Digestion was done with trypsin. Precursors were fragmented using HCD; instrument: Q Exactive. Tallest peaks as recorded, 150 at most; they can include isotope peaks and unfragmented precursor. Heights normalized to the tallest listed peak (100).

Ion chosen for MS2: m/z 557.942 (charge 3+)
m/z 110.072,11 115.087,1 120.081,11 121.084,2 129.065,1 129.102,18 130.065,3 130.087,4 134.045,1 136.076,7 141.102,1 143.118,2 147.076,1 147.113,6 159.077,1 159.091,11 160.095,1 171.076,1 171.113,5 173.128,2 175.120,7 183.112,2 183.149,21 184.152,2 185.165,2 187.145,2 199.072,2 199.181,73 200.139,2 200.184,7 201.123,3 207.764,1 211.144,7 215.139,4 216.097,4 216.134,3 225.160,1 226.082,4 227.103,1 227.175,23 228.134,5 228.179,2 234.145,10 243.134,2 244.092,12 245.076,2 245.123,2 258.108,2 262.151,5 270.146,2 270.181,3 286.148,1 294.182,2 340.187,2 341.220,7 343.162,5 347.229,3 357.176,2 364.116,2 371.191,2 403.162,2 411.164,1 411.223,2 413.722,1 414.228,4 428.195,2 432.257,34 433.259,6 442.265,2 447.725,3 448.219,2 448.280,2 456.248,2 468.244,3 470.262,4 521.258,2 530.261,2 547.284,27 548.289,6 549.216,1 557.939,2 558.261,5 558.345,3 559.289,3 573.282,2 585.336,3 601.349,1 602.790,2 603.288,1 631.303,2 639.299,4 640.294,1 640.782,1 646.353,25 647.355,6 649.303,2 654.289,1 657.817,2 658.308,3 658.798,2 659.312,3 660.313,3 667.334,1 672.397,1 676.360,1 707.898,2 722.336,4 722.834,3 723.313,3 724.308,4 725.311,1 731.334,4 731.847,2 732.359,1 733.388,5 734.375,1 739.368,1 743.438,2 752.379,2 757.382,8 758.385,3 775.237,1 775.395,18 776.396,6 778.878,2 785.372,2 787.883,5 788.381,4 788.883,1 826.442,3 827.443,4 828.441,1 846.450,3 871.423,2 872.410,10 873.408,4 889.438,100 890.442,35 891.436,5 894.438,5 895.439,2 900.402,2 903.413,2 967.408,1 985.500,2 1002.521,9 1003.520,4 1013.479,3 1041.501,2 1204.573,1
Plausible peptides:
* PLEQYFHGDHTLSK (99%)
Elemental formula: C76H110N20O23
Backbone bonds with an ion: 12 of 13
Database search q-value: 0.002
Order not shown by the fragments: G8-D9
Fragment matches: 110.072 is H immonium; 120.081 is F immonium; 121.084 is F immonium 13C; 129.102 is y1-H2O; 130.087 is y1-NH3; 136.076 is Y immonium; 147.113 is y1; 183.149 is a2; 184.152 is a2 13C; 211.144 is b2; 216.134 is y2-H2O; 234.145 is y2; 340.187 is b3; 347.229 is y3; 371.191 is int. LEQ; 411.164 is int. GDHT; 447.725 is y8++; 448.280 is y4; 468.244 is b4; 521.258 is y9++; 557.939 is parent+++; 585.336 is y5; 602.790 is y10++; 603.288 is y10++ 13C; 631.303 is b5; 654.289 is b11-H2O++; 657.817 is y11-H2O++; 658.308 is y11-NH3++; 722.336 is y12-H2O++; 722.834 is y12-H2O++ 13C; 731.334 is y12++; 739.368 is y7-H2O; 757.382 is y7; 758.385 is y7 13C; 778.878 is y13-H2O++; 787.883 is y13++; 788.381 is y13++ 13C; 788.883 is y13++ 13C2; 894.438 is y8; 895.439 is y8 13C; 1041.501 is y9; 1204.573 is y10